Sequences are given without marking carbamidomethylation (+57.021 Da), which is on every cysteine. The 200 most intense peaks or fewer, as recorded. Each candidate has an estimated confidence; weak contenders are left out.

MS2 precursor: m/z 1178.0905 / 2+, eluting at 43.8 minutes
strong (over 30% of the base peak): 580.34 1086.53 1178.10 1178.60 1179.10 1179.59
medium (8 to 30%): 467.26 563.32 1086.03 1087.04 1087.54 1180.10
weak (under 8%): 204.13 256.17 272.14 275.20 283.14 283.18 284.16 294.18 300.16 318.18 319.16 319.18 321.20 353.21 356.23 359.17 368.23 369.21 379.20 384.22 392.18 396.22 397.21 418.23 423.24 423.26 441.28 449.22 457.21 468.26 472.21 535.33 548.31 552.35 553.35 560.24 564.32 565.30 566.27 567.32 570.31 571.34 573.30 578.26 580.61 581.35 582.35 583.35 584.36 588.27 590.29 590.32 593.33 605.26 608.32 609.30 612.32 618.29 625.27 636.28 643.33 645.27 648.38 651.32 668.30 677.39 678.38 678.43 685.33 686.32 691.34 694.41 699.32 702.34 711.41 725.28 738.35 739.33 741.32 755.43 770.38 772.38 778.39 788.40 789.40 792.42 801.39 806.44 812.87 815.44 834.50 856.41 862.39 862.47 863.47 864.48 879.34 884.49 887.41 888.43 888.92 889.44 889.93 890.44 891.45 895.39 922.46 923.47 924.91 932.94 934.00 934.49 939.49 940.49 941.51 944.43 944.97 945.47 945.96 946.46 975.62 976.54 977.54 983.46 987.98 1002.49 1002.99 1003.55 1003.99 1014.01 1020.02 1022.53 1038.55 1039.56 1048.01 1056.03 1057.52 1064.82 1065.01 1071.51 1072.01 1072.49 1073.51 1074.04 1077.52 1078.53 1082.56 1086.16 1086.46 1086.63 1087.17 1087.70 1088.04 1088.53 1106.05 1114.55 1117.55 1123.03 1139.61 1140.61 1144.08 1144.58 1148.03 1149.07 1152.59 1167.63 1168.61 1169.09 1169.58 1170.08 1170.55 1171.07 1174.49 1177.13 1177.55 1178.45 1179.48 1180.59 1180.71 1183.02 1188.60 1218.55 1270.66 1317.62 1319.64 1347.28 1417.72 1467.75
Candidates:
* ALPANLPDFVEADITPLEMGNK	99%
PTMs: none; Monoisotopic mass: 2354.1828 Da; Precursor error: -6.9 ppm; Explained intensity: 77%; Backbone bonds with an ion: 16 of 21; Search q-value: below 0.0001
Fragment matches:
283.14 internal PAN
300.16 y3-H2O+
318.18 y3+
319.18 y3+ iso1
353.21 b4+
396.22 internal LPAN
449.22 y4+
467.26 b5+
468.26 b5+ iso1
552.35 a6+
553.35 a6+ iso1
560.24 y5-H2O+
563.32 b6-NH3+
578.26 y5+
580.34 b6+
581.35 b6+ iso1
582.35 b6+ iso2
588.27 internal PDFVE
677.39 b7+
691.34 y6+
770.38 y7-H2O+
788.40 y7+
789.40 y7+ iso1
792.42 b8+
888.43 y16++
889.44 y8+
890.44 y8+ iso1
891.45 y8+ iso2
922.46 b9-NH3+
939.49 b9+
940.49 b9+ iso1
944.97 y17++
945.47 y17++ iso1
945.96 y17++ iso2
946.46 y17++ iso3
1038.55 b10+
1039.56 b10+ iso1
1077.52 y20-NH3++
1086.03 y20++
1086.53 y20++ iso1
1087.04 y20++ iso2
1087.54 y20++ iso3
1117.55 y10+
1169.09 p-H2O++
1169.58 p-H2O++ iso1
1170.08 p-H2O++ iso2
1178.10 p++
1178.60 p++ iso1
1179.10 p++ iso2
1179.59 p++ iso3
1188.60 y11+
1317.62 y12+

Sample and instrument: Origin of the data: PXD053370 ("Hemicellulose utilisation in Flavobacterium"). The sample under study is from Flavobacterium sp. F52. The sample: strain: DSM2064 (UW101); material: whole cells; medium: minimal A medium with xyloglucan. Proteins were proteolysed with trypsin. What were the spectra measured on? Orbitrap Fusion.